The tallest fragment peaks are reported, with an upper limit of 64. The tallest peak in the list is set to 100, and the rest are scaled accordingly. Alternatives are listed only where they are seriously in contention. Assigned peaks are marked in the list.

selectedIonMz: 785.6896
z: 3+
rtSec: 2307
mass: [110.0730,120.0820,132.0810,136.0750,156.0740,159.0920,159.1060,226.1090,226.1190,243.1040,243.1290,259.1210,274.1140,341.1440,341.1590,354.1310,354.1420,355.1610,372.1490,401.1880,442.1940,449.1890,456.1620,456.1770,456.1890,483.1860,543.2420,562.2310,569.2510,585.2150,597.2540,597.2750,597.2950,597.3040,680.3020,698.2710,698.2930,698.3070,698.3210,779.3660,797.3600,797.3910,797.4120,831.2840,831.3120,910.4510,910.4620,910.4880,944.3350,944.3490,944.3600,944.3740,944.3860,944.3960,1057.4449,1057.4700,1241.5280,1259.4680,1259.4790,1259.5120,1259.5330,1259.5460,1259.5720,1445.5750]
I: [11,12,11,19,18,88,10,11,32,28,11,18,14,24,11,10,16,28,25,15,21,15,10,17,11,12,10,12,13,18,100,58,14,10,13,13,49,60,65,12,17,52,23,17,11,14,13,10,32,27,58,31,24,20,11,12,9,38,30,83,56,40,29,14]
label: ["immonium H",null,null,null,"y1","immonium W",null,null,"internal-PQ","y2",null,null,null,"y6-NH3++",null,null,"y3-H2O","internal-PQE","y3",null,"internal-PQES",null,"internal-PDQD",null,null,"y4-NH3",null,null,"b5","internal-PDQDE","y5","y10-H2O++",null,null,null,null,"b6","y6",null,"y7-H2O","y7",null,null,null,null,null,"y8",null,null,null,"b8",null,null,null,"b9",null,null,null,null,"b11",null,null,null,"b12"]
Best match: LPDQDEMDLSDWLVTPQESH (prob. 99%)
Mass error: +4.1 ppm; Matched intensity: 51%; Bond coverage: 12 of 19; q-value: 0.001; From protein: Nuclear receptor coactivator 4 (NCOA4, Q13772); Location: 293-312; Observed mass: 2354.047 Da; Residues the ladder does not order: L1-D5, M7-D8, S10-D11, P16-Q17

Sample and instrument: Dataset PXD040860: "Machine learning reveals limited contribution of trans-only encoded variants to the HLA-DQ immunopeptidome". Sample: Homo sapiens. Sample conditions: run type: fraction series; strain: IHW09004; material: HLA-homozygous B lymphoblastoid cells; medium: RPMI with 15% fetal bovine serum and sodium pyruvate; extract: HLA-DQ-bound peptides (SPVL3 antibody affinity eluate); fraction: RP-HPLC fraction 25. The samples were not digested with a protease. Note that the instrument was TripleTOF 5600.